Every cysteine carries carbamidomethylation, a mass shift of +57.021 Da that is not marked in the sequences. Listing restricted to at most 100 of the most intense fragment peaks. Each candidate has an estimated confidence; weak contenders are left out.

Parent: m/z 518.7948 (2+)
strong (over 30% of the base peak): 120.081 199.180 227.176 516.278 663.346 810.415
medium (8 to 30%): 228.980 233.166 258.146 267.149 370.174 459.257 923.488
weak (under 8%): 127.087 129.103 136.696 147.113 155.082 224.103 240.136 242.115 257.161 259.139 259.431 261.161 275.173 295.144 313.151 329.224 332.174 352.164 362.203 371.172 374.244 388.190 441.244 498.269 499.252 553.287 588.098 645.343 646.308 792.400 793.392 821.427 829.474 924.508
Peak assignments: {"147.113": "y1+", "275.173": "y2+", "362.203": "y3+", "459.257": "y4+", "516.278": "y5+", "663.346": "y6+", "332.174": "y6++", "810.415": "y7+", "227.176": "b2+", "374.244": "b3+", "129.103": "y1-H2O+", "257.161": "y2-H2O+", "258.146": "y2-NH3+", "441.244": "y4-H2O+", "498.269": "y5-H2O+", "499.252": "y5-NH3+", "792.400": "y7-H2O+", "793.392": "y7-NH3+", "199.180": "a2+", "127.087": "internal-GP-CO", "155.082": "internal-GP", "224.103": "internal-GPS-H2O", "233.166": "internal-LF-CO", "242.115": "internal-GPS", "261.161": "internal-LF", "267.149": "internal-FF-CO", "295.144": "internal-FF", "313.151": "internal-PSQ", "352.164": "internal-FFG", "370.174": "internal-GPSQ", "120.081": "imm F"}
Best candidate: LLFFGPSQK
Confidence: 99%
Lower-ranked matches: n/a
Modifications: none
Calculated mass: 1035.5753 Da
Observed mass: 1035.575 Da
Stretches of unproven order: none

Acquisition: The sample: organism: Metallosphaera javensis; material: whole cells; treatment: none (host monoculture). The proteins had been digested by trypsin. Fragmentation: HCD; instrument: Orbitrap Exploris 480.